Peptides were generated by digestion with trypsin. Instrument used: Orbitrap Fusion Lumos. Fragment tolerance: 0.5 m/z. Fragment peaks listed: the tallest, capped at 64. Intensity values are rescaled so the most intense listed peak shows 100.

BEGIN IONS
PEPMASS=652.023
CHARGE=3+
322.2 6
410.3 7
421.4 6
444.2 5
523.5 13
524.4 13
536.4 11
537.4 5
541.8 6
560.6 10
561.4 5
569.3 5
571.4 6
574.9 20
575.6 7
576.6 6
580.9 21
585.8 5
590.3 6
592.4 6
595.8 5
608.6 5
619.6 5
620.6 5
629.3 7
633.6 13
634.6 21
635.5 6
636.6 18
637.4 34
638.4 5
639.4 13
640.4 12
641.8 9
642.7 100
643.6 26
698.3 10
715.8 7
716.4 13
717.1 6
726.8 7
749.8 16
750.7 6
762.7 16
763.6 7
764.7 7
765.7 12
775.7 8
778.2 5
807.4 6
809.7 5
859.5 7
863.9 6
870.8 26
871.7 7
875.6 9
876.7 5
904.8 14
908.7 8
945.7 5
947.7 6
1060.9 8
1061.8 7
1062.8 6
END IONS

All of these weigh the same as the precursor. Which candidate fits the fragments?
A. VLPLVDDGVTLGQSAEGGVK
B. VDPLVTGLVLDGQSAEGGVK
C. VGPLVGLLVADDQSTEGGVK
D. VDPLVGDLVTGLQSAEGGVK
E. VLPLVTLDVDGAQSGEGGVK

Selected: D, VDPLVGDLVTGLQSAEGGVK. Matched fragment ions of the b and y series: 9 for A, 9 for B, 5 for C, 12 for D and 3 for E.

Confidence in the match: 0.99
Assignments: {"b5": 524.4, "y6": 560.6, "y6 13C": 561.4, "b14 2+": 698.3, "y16 2+": 765.7, "b8": 809.7, "y18 2+": 870.8, "b19 2+": 904.8, "b9": 908.7, "y10": 945.7}